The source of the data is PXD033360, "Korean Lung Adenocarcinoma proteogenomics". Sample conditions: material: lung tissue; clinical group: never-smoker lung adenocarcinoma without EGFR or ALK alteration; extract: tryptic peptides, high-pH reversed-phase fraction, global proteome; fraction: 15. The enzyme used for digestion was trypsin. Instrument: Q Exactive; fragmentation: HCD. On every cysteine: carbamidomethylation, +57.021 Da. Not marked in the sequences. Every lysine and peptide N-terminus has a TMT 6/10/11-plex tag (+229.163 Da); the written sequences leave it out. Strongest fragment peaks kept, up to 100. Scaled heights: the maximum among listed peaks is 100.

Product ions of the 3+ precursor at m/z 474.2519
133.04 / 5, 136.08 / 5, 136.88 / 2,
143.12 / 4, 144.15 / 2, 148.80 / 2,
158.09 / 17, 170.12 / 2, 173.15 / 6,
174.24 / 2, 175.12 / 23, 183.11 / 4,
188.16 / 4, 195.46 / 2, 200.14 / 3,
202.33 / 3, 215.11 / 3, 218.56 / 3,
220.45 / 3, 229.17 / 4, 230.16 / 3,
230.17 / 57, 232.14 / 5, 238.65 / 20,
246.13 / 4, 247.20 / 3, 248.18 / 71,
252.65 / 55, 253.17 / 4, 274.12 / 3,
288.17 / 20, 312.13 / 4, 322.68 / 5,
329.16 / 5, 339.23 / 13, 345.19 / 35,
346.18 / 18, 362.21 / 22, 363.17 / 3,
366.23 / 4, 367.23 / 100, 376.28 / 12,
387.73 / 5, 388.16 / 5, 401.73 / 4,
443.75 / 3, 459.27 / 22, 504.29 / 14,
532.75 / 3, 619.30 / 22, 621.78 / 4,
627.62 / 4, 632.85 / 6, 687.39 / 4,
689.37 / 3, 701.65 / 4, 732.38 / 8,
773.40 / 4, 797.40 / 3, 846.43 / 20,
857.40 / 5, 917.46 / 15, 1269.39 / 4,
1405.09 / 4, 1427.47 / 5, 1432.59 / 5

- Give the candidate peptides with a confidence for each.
  HHANLCLNGR (prob. 99%)

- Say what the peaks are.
  b1	367.23
cleaved tag	230.17
b2 2+	252.65
b4 2+	345.19
y1	175.12
y5	619.30
y4	459.27
b3 2+	288.17
y7	846.43
y3	346.18
y1-NH3	158.09
y8	917.46
b2	504.29
a1	339.23
y6	732.38
immonium C(cam)	133.04
y3-NH3	329.16
y2	232.14
internal NLC	388.16
b5 2+	401.73
internal LC-CO	246.13
y2-NH3	215.11
b4	689.37
internal LC	274.12

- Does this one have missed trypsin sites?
  No.